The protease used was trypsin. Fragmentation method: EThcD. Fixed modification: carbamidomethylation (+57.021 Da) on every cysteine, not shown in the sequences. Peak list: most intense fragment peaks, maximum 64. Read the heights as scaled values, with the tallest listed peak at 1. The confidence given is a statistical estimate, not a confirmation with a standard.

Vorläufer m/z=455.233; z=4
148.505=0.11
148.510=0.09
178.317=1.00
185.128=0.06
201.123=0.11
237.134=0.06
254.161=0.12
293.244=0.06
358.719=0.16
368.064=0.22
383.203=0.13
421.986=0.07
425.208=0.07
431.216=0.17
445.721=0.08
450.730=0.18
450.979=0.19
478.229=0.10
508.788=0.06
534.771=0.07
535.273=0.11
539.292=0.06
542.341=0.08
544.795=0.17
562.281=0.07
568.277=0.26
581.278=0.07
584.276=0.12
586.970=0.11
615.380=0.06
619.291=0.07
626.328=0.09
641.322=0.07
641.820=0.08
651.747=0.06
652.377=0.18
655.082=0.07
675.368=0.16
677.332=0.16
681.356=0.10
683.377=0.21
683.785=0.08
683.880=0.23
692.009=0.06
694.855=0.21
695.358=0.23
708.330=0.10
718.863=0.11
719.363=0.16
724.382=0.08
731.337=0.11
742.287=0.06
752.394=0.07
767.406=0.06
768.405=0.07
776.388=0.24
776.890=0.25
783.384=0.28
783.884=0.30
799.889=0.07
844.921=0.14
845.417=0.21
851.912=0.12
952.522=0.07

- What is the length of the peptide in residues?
  Residues: 15.

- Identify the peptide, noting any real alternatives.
  * VHEVGLDIAHYHYHK [almost certain]

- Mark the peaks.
  478.229 y7++, 534.771 y8++ +I, 677.332 y11++ +GLD, 431.216 z3+ +YHK, 568.277 z4+ +H, 731.337 z5+ +Y, 584.276 z9++, 718.863 z12++ +VGL, 783.384 z13++ +E, 851.912 z14++ +H, 237.134 b2+ +VH, 254.161 c2+ +VH, 383.203 c3+ +E, 539.292 c5+ +VG, 652.377 c6+ +L, 767.406 c7+ +D, 544.795 c10++ +IAH, 626.328 c11++ +Y, 694.855 c12++ +H, 776.388 c13++ +Y, 844.921 c14++ +H, 450.730 prec-H2O++++, 450.979 prec-NH3++++, 695.358 c12++ isotope, 719.363 z12++ isotope, 776.890 c13++ isotope, 783.884 z13++ isotope, 845.417 c14++ isotope

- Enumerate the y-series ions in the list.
  y7, y8 and y11.

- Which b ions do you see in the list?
  b2.

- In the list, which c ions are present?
  c2, c3, c5, c6, c7, c10, c11, c12, c13 and c14.

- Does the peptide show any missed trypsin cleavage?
  Zero missed sites.